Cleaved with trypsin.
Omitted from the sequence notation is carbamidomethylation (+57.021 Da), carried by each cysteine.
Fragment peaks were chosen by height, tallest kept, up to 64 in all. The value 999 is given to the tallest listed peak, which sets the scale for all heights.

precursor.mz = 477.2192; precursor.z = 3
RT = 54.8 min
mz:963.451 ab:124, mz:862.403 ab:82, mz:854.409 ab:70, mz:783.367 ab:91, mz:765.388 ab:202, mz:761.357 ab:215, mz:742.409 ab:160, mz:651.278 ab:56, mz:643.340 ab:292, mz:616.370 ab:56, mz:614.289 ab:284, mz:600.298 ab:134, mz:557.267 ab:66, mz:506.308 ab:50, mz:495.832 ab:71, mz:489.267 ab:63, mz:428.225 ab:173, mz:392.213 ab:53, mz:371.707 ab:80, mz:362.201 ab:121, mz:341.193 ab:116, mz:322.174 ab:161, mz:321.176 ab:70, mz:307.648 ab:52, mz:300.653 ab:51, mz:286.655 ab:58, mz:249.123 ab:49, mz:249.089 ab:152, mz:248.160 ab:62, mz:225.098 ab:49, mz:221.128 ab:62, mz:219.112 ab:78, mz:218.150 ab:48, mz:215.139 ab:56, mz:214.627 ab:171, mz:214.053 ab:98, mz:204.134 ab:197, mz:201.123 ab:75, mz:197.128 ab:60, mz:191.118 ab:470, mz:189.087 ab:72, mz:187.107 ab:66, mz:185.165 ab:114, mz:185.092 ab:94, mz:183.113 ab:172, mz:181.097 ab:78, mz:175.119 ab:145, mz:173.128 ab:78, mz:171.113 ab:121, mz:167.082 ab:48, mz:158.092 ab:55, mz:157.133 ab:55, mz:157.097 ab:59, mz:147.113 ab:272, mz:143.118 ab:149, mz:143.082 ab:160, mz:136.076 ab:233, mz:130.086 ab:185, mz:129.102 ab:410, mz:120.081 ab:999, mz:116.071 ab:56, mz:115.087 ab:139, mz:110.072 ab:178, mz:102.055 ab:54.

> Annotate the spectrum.
102.055: E immonium, 110.072: H immonium, 120.081: F immonium, 129.102: y1-H2O, 130.086: y1-NH3, 147.113: y1, 187.107: y2-NH3, 191.118: a2, 204.134: y2, 219.112: b2, 221.128: int. FT-CO, 225.098: int. SH, 249.089: int. TM[Oxidation], 249.123: int. FT, 307.648: y6++, 341.193: y3, 428.225: y4, 557.267: y5, 614.289: y6, 651.278: b6-H2O, 761.357: y7, 862.403: y8, 963.451: y9

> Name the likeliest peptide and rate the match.
AFTM[Oxidation]TTFGESHGK
Reliability: 99%

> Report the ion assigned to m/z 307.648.
Identity of m/z 307.648: y6++ - the last 6 residues (GESHGK), charge 2+.

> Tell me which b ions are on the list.
b2.

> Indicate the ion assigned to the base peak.
Identity of m/z 120.081: F immonium - the immonium ion of phenylalanine.